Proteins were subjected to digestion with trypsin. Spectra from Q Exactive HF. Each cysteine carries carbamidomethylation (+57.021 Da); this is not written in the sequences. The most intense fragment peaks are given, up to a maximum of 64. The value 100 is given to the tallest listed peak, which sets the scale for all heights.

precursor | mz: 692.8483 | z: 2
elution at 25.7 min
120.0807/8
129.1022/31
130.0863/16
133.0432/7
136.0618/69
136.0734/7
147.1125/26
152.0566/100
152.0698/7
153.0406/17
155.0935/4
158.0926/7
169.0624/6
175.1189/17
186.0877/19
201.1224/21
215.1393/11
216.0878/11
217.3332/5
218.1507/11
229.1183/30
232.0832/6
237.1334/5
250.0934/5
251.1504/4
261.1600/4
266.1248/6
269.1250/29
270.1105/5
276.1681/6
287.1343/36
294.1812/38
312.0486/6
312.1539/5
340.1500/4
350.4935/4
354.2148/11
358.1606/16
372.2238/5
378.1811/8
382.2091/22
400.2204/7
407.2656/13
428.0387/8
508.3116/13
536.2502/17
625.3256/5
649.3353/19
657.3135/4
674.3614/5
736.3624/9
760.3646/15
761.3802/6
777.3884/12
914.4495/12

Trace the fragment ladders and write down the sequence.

The precursor is at m/z 692.8483, its charge is 2+, and its neutral mass is 1383.682 Da.

Here is the y series, read from the C-terminus and starting from water plus a proton (19.018):
y1 147.1125: +128.0947 = K
y2 218.1507: +71.0382 = A
y3 378.1811: +160.0304 = C(+57.02)
y5 536.2502: +158.0691 = possibly A + S, or G + T
y6 649.3353: +113.0851 = L/I
y7 777.3884: +128.0531 = Q
y8 914.4495: +137.0611 = H
Last y ion to MH+: 470.24 = an unresolved gap

The b series goes from the N-terminus, and its starting value is a proton (1.007):
b2 229.1183: +228.1110 = possibly D + L/I, or E + V, or M + P
b3 358.1606: +129.0423 = E
b ion 736.3624: +378.2018 = an unresolved gap

The complement of y 914.4495 lies 113.09 from b 358.1606: L/I

These steps get as far as <gap 228.1110>ELHQL<gap 158.0691>CAK, leaving the gaps open. Read L as L or I.

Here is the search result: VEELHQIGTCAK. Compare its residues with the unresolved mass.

The gap of 228.1110 is VE, calculated 228.111.
The gap of 158.0691 is GT, calculated 158.069.
Calculated mass 1383.682 Da; observed 1383.682 Da.

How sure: 0.99
Annotation: {"129.10": "y1-H2O", "130.09": "y1-NH3", "133.04": "imm C(cam)", "147.11": "y1", "201.12": "a2", "218.15": "y2", "229.12": "b2", "340.15": "b3-H2O", "358.16": "b3", "378.18": "y3", "400.22": "internal QIGT", "536.25": "y5", "649.34": "y6", "736.36": "b6", "760.36": "y7-NH3", "777.39": "y7", "914.45": "y8"}